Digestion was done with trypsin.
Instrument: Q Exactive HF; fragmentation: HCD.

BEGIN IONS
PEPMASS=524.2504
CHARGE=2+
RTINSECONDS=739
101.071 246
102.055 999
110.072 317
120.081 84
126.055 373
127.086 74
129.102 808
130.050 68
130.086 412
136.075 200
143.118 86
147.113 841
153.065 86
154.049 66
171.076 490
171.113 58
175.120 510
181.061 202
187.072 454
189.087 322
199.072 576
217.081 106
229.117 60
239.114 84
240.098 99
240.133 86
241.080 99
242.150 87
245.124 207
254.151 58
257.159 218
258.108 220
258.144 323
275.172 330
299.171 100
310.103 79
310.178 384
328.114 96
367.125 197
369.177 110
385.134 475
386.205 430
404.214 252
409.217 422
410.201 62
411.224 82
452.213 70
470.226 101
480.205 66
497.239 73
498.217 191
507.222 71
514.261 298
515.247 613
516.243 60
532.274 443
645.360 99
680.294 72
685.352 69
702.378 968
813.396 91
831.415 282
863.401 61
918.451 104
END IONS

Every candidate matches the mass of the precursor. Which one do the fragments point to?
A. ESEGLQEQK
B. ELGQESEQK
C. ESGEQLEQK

A: ESEGLQEQK. The b and y ion matches total 9 for A, 4 for B and 7 for C.

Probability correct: 99%
Assignments: {"immonium Q": 101.071, "a1+": 102.055, "y1-H2O+": 129.102, "y1-NH3+": 130.086, "internal GL-CO": 143.118, "y1+": 147.113, "internal GL": 171.113, "internal EG": 187.072, "a2+": 189.087, "b2-H2O+": 199.072, "b2+": 217.081, "internal QE-H2O": 240.098, "internal LQ": 242.150, "y2-H2O+": 257.159, "internal QE": 258.108, "y2-NH3+": 258.144, "y2+": 275.172, "internal GLQ": 299.171, "b3-H2O+": 328.114, "b4-H2O+": 385.134, "y3-H2O+": 386.205, "y3+": 404.214, "b5-H2O+": 498.217, "y4-H2O+": 514.261, "precursor-H2O++": 515.247, "y4+": 532.274, "y5+": 645.360, "y6-NH3+": 685.352, "y6+": 702.378, "y7+": 831.415, "y8+": 918.451}